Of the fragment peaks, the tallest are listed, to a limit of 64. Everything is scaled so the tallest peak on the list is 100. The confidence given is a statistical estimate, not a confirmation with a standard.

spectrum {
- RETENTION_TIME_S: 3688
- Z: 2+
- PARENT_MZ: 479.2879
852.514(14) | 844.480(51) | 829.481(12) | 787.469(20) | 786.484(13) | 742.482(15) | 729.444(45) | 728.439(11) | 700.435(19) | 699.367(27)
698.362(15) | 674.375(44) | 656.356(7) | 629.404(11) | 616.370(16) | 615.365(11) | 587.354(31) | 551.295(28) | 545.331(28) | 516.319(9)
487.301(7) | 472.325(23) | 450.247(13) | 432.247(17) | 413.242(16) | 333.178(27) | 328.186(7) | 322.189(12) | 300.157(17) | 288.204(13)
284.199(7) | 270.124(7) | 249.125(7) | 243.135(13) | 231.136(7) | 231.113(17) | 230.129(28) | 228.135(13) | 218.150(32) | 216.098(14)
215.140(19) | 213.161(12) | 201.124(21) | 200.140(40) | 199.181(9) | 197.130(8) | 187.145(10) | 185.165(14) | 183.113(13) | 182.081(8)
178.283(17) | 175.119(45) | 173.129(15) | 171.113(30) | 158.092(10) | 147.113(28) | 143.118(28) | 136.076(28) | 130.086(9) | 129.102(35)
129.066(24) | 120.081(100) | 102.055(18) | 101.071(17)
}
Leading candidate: LGIELVDAK
Est. probability: 99%
Chemical formula: C43H76N10O14; Mass error: +7.3 ppm; Share of listed intensity explained: 35%; Bond coverage: 8 of 8; Measured neutral mass: 956.561 Da
Matched peaks: 844.480 [y8]; 674.375 [y6]; 200.140 [y2-H2O]; 129.102 [y1-H2O]; 218.150 [y2]; 171.113 [b2]; 545.331 [y5]; 143.118 [a2]; 147.113 [y1]; 333.178 [y3]; 201.124 [y2-NH3]; 102.055 [immonium E]; 432.247 [y4]; 300.157 [int. GIE]; 413.242 [b4]; 130.086 [y1-NH3]; 284.199 [b3]; 328.186 [int. LVD]

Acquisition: Enzyme used for proteolysis: trypsin. Instrument of acquisition: Orbitrap Fusion Lumos.